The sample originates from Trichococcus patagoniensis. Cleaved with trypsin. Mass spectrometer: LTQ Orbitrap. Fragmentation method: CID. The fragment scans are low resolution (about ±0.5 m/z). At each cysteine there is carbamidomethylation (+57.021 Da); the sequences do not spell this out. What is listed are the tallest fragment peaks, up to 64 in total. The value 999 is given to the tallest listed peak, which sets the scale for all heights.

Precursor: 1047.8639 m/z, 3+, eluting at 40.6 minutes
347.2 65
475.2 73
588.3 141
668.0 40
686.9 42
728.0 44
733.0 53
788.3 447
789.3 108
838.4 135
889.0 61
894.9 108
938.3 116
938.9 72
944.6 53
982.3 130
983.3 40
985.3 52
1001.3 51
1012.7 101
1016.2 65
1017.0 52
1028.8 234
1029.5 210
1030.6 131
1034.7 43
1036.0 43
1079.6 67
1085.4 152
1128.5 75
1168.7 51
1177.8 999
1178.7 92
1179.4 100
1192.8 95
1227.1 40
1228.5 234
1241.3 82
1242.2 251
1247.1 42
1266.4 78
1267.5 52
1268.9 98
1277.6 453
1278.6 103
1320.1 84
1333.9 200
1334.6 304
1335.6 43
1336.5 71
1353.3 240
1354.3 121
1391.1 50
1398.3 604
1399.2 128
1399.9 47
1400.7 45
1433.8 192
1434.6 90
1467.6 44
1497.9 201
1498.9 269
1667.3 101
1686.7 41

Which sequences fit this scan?
KTM[Oxidation]IAAGVPVTPGSEGYISSYEEAVLQAEK (confident, 99%)

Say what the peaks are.
347.2 is y3, 475.2 is y4, 588.3 is y5, 1016.2 is y9, 1179.4 is y10, 1266.4 is y11, 1686.7 is y15, 1028.8 is y19^2, 1079.6 is y20^2, 1177.8 is y22^2, 1227.1 is y23^2, 788.3 is b8, 1085.4 is b11, 838.4 is b17^2, 894.9 is b18^2, 938.3 is b19^2, 982.3 is b20^2, 1192.8 is b23^2, 1228.5 is b24^2, 1277.6 is b25^2, 1334.6 is b26^2, 1398.3 is b27^2, 1433.8 is b28^2, 1336.5 is y12-17, 1168.7 is y22-18^2, 1268.9 is b25-18^2 or b25-17^2, 789.3 is b8 M+1, 1267.5 is y11 M+1

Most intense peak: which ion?
Identity of m/z 1177.8: y22^2 - the last 22 residues (PVTPGSEGYISSYEEAVLQAEK), charge 2+.

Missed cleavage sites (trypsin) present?
It contains 1, located after K1.